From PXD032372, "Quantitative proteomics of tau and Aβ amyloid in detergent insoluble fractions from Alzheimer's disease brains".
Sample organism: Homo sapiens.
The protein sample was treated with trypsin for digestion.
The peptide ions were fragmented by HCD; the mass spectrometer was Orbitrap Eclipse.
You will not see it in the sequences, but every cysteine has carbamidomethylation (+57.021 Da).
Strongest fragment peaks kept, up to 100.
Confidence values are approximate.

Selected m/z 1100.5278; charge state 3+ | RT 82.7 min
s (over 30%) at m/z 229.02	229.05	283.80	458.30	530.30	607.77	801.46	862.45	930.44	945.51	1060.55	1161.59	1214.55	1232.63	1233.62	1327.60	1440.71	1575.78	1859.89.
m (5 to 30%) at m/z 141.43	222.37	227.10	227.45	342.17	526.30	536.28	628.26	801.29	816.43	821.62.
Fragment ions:
- 530.30: y5
- 801.46: y8
- 945.51: y10
- 1060.55: y11
- 1161.59: y12
- 1232.63: y13
- 1859.89: y20
- 930.44: y20^2
- 1214.55: b11
- 607.77: b11^2
- 1327.60: b12
- 1440.71: b13
- 227.10: PE internal
- 1233.62: y13 iso1
Candidates, best first:
#1 LPHN[Deamidated]ATTGYEELLPEGGSAEATDGSGTLQGGLR [0.75]
Neutral mass: 3298.562 Da